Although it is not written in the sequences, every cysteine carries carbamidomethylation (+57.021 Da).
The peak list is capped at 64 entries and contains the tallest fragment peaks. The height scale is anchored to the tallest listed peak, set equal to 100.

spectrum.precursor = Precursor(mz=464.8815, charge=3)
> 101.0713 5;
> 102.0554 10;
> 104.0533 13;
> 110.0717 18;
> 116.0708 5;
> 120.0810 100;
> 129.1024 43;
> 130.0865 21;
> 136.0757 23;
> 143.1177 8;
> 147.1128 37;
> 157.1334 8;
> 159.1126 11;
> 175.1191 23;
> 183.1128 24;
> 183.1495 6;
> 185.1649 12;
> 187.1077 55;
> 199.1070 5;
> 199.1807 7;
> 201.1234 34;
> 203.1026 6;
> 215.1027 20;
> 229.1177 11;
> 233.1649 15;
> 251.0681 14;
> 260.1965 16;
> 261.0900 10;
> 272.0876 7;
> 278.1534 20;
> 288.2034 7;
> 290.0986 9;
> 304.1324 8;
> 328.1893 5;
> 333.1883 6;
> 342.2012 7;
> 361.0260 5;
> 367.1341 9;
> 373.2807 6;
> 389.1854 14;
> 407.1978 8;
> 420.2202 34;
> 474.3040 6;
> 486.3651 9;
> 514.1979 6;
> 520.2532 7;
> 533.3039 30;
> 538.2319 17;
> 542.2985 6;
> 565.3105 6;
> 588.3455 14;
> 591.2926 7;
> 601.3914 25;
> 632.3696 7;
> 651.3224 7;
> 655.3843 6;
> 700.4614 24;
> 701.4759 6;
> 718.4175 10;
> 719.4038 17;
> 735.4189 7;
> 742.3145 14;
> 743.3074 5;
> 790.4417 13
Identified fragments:
147.1128 → y1
278.1534 → y2
407.1978 → y3
538.2319 → y4
651.3224 → y5
367.1341 → b3
514.1979 → b4
742.3145 → b6
129.1024 → y1-H2O
130.0865 → y1-NH3
389.1854 → y3-H2O
342.2012 → int LDL
102.0554 → imm(E)
104.0533 → imm(M)
110.0717 → imm(H)
120.0810 → imm(F)
Ranked matches:
#1 NDHFLDLMEMK, probability 99%
Mods: none; Chemical formula: C60H93N15O19S2; Monoisotopic mass: 1391.6214 Da; Precursor error: +0.9 ppm; Share of listed intensity explained: 36%; Bond coverage: 7 of 10; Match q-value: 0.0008; Order not shown by the fragments: N1-H3, L5-D6
Apparently also in the isolation window: DVSSDVASVLSASR, 3+, precursor 464.90. Ions: y1 175.1191, b2 215.1027, y3 333.1883, y4 420.2202, y5 533.3039, y6 632.3696, y7 719.4038, y8 790.4417

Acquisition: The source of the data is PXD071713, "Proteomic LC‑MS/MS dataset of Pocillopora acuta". The sample under study is from Pocillopora acuta. Sample details: material: whole larvae (pool of 10); time: planula larva. Digestion of the proteins employed trypsin. Mass spectrometer: Q Exactive HF. Fragmentation method: HCD.